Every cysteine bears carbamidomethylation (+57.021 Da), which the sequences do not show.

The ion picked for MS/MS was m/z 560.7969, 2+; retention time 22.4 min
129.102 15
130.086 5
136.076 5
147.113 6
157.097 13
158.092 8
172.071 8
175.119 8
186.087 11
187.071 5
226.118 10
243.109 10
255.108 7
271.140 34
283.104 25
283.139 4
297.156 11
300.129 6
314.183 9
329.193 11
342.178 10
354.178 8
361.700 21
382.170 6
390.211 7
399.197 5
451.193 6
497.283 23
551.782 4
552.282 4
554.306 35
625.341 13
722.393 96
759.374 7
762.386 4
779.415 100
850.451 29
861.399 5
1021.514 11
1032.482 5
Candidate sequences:
#1 VGNAGPAGPAGPR (prob. 99%)
Modifications: none
Elemental formula: C47H77N17O15
Share of listed intensity explained: 86%
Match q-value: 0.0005
Taxon: Homo sapiens
Measured neutral mass: 1119.579 Da
Specificity: one end was not made by the enzyme
Order taken from the database: P9-A10, G11-P12
Fragment ions:
129.102 15 a2
130.086 5 ?
136.076 5 ?
147.113 6 ?
157.097 13 b2
158.092 8 y1-17
172.071 8 GN internal
175.119 8 y1
186.087 11 NA internal
187.071 5 ?
226.118 10 AGP internal
243.109 10 GNA internal
255.108 7 ?
271.140 34 b3
283.104 25 ?
283.139 4 GPAG internal
297.156 11 AGPA internal
300.129 6 GNAG internal
314.183 9 a4
329.193 11 y3
342.178 10 b4
354.178 8 ?
361.700 21 y8^2
382.170 6 b5-17
390.211 7 y9^2
399.197 5 b5
451.193 6 ?
497.283 23 y5
551.782 4 ?
552.282 4 parent-17^2
554.306 35 y6
625.341 13 y7
722.393 96 y8
759.374 7 ?
762.386 4 y9-17
779.415 100 y9
850.451 29 y10
861.399 5 ?
1021.514 11 y12
1032.482 5 ?

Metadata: Material from Homo sapiens was analysed. Conditions of this sample: material: tumor tissue; clinical group: papillary craniopharyngioma. Peptides were generated by digestion with trypsin. How were the spectra acquired? On Q Exactive Plus, using HCD.